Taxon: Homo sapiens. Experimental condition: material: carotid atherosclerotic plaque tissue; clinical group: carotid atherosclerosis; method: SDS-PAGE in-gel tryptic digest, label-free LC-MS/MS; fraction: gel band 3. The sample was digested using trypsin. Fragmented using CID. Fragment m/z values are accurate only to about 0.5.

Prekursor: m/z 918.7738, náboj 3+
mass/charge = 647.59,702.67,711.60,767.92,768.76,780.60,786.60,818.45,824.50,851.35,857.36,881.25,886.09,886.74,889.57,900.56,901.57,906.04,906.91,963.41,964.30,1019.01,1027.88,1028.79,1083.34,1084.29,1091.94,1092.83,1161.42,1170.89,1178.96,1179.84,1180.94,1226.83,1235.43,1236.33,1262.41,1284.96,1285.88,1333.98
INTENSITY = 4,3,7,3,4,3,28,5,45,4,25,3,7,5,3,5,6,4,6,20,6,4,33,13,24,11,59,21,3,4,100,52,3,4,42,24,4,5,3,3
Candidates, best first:
* VSVLC[Propionamide]QENYLIQEGEEITC[Carbamidomethyl]KDGR (strong)
Precursor mass error: -0.2 ppm | Matched intensity: 56% | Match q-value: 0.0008 | Protein match: Complement factor H (CFH, P08603) | Taxon: Homo sapiens | Measured neutral mass: 2753.300 Da | Order not fixed by the main ion series: V1-V3, Y9-L10, Q12-R23
Marked peaks:
711.60  y12^2
767.92  y13^2
906.04  y15^2
963.41  y16^2
1027.88  y17^2
1091.94  y18^2
1178.96  y19^2
1235.43  y20^2
1083.34  y18-NH3^2
824.50  y14^2 or b14^2